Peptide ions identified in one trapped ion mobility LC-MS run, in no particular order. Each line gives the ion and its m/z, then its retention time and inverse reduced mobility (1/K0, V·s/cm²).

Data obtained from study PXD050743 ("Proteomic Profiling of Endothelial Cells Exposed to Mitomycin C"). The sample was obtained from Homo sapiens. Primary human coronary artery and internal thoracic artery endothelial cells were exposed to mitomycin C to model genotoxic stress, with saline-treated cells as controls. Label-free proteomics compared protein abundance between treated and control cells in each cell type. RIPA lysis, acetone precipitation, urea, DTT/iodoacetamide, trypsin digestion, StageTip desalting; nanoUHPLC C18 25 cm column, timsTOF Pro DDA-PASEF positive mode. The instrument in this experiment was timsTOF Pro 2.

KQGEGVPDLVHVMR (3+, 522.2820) RT 26.5 min; 1/K0 = 0.845
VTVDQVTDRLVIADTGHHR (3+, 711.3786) RT 28.9 min; 1/K0 = 0.954
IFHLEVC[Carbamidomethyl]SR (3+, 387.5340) RT 24.0 min; 1/K0 = 0.714
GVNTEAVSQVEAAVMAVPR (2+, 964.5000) RT 53.0 min; 1/K0 = 1.275
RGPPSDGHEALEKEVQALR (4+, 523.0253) RT 21.2 min; 1/K0 = 0.827
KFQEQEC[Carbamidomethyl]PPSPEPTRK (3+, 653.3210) RT 9.6 min; 1/K0 = 0.846
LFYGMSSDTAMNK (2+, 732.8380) RT 28.2 min; 1/K0 = 0.993
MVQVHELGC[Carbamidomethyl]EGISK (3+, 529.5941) RT 19.5 min; 1/K0 = 0.764
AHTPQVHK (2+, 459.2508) RT 5.0 min; 1/K0 = 0.779
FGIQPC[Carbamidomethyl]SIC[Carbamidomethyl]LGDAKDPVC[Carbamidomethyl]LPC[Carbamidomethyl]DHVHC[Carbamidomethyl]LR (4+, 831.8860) RT 42.8 min; 1/K0 = 1.026
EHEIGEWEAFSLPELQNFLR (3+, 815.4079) RT 61.7 min; 1/K0 = 0.917
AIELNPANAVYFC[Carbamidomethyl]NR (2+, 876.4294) RT 42.6 min; 1/K0 = 1.050
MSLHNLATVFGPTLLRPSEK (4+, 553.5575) RT 51.5 min; 1/K0 = 0.868
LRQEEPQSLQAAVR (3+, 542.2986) RT 16.1 min; 1/K0 = 0.828
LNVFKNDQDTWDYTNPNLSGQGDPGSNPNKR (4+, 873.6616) RT 33.1 min; 1/K0 = 1.013
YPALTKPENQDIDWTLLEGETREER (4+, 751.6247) RT 43.3 min; 1/K0 = 0.987
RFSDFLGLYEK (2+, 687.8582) RT 41.4 min; 1/K0 = 0.976
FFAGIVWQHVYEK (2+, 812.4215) RT 46.1 min; 1/K0 = 1.098
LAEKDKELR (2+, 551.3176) RT 7.3 min; 1/K0 = 0.929
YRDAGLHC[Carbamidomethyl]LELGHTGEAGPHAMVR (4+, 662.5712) RT 21.7 min; 1/K0 = 0.910
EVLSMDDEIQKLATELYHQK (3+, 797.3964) RT 56.5 min; 1/K0 = 1.020
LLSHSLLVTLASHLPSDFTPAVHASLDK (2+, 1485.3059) RT 57.8 min; 1/K0 = 1.483
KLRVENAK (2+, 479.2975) RT 5.4 min; 1/K0 = 0.835
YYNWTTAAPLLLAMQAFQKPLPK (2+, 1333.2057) RT 62.8 min; 1/K0 = 1.485
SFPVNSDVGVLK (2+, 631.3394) RT 33.2 min; 1/K0 = 0.932
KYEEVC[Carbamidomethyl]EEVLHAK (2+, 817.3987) RT 17.5 min; 1/K0 = 1.080
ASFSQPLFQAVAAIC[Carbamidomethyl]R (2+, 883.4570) RT 57.3 min; 1/K0 = 1.089
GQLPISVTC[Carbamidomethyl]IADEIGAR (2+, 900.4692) RT 55.1 min; 1/K0 = 1.096
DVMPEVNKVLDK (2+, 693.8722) RT 30.7 min; 1/K0 = 0.978
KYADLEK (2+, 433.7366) RT 10.1 min; 1/K0 = 0.807
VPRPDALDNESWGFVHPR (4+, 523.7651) RT 35.2 min; 1/K0 = 0.833
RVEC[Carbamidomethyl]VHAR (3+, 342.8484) RT 5.3 min; 1/K0 = 0.698
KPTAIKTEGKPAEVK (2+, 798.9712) RT 6.8 min; 1/K0 = 1.075
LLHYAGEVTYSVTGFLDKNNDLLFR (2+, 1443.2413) RT 56.6 min; 1/K0 = 1.499
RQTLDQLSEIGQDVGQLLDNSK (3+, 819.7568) RT 56.8 min; 1/K0 = 1.052
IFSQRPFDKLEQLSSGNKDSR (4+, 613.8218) RT 29.6 min; 1/K0 = 0.880
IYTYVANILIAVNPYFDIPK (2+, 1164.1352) RT 63.4 min; 1/K0 = 1.281
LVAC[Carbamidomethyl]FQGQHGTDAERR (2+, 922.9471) RT 11.3 min; 1/K0 = 1.160
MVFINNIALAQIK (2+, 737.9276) RT 53.4 min; 1/K0 = 1.001
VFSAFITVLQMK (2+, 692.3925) RT 59.4 min; 1/K0 = 1.029
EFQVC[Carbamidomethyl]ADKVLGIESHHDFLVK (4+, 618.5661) RT 42.3 min; 1/K0 = 0.843
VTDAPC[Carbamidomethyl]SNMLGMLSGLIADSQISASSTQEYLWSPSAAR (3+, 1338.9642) RT 63.7 min; 1/K0 = 1.195
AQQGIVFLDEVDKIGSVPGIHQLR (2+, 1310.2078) RT 54.3 min; 1/K0 = 1.449
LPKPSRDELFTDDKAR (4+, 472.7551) RT 16.3 min; 1/K0 = 0.812
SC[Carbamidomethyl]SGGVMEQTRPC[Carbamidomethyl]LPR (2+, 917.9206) RT 18.4 min; 1/K0 = 1.182
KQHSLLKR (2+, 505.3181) RT 4.3 min; 1/K0 = 0.832
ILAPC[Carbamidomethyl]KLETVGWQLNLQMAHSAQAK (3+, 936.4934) RT 48.6 min; 1/K0 = 1.126
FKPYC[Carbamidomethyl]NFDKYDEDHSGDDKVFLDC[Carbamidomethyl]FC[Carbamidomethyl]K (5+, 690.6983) RT 36.1 min; 1/K0 = 0.931
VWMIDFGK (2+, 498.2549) RT 47.0 min; 1/K0 = 0.831
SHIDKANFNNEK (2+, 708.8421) RT 6.9 min; 1/K0 = 0.957
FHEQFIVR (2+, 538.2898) RT 19.7 min; 1/K0 = 0.868
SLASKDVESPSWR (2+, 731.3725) RT 17.3 min; 1/K0 = 1.017
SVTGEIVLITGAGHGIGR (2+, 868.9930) RT 42.4 min; 1/K0 = 1.151
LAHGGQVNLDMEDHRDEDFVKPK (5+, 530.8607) RT 19.7 min; 1/K0 = 0.821
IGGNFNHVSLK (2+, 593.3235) RT 18.1 min; 1/K0 = 0.905
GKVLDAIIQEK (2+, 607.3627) RT 23.8 min; 1/K0 = 0.929
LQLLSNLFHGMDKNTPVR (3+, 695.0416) RT 48.8 min; 1/K0 = 0.968
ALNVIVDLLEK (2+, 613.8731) RT 58.9 min; 1/K0 = 0.905
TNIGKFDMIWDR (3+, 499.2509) RT 40.3 min; 1/K0 = 0.768
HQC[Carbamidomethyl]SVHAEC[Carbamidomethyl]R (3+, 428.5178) RT 5.0 min; 1/K0 = 0.761
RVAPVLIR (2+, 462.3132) RT 16.9 min; 1/K0 = 0.868
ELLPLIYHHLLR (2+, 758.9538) RT 47.0 min; 1/K0 = 1.073